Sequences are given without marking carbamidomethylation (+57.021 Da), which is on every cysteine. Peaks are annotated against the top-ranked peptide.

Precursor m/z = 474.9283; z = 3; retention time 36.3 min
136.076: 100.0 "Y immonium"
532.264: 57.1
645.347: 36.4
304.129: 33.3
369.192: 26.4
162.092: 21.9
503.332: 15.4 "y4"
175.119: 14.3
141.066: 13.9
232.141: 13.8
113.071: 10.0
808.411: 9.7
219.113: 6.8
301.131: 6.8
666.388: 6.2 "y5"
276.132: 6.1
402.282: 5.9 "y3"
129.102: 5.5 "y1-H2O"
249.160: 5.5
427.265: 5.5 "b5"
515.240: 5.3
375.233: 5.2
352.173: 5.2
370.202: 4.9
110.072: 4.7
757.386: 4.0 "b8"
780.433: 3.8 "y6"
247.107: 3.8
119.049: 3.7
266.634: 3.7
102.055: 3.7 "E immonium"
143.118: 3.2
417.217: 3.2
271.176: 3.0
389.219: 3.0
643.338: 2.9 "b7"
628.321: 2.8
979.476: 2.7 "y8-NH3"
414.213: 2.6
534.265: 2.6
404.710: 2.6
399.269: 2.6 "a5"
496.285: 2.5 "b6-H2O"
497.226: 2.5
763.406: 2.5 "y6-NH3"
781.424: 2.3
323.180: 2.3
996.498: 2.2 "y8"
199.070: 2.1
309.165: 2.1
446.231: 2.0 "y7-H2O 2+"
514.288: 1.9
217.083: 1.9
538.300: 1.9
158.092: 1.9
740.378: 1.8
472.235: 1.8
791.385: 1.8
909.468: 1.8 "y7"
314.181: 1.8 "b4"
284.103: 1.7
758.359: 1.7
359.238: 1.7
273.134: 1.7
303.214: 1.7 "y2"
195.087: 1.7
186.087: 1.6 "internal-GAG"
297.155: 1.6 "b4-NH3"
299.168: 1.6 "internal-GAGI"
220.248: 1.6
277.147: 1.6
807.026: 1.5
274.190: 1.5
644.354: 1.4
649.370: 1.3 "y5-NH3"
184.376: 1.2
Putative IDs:
#1 KGAGISENYTVRK (99%)
Precursor mass error: +0.3 ppm
Explained intensity: 33%
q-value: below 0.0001
Protein's organism: Streptococcus pneumoniae
Precursor neutral mass: 1421.763 Da
Order taken from the database: K1-G4, R12-K13

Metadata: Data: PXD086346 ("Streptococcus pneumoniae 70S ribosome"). Sample origin: Streptococcus pneumoniae TIGR4. Digestion: trypsin. Spectra were acquired on Q Exactive HF.